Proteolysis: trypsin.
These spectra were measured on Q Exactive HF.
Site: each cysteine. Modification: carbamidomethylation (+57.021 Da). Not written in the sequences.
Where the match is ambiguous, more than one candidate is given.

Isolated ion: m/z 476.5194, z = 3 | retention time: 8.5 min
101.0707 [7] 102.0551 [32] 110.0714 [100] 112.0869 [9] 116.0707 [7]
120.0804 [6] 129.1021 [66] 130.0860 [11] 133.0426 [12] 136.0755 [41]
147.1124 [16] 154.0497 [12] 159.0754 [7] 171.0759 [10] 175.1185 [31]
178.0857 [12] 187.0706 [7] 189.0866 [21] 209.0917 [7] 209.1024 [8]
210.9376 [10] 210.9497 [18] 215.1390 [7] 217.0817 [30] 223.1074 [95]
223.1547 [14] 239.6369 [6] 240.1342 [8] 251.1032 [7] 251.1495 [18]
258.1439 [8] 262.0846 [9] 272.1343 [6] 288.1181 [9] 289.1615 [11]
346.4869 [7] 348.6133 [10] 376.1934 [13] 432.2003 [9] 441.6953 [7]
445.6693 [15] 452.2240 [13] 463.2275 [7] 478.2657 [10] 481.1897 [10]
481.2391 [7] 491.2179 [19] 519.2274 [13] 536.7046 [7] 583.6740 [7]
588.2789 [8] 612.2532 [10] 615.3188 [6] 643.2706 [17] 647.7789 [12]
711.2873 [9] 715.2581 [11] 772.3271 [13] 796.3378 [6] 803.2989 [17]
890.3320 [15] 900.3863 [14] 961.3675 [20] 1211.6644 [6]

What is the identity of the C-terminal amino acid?
Residue: arginine (R).

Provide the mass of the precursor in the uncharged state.
Result 1426.536 Da; calc: (m/z − 1.00728) × 3.

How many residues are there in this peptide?
Length: 12 residues.

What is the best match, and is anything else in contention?
SYSEASCGNCHR (near certain, 99%)

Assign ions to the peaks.
imm(E) (102.0551); imm(H) (110.0714); imm(R-NH3) (112.0869); imm(C(cam)) (133.0426); imm(Y) (136.0755); y1 (175.1185); a2 (223.1074); b2 (251.1032); int SEA (288.1181); y7²⁺ (445.6693); y8²⁺ (481.1897); y9-H2O²⁺ (536.7046); y5 (643.2706); y6 (803.2989); y7 (890.3320); y8 (961.3675)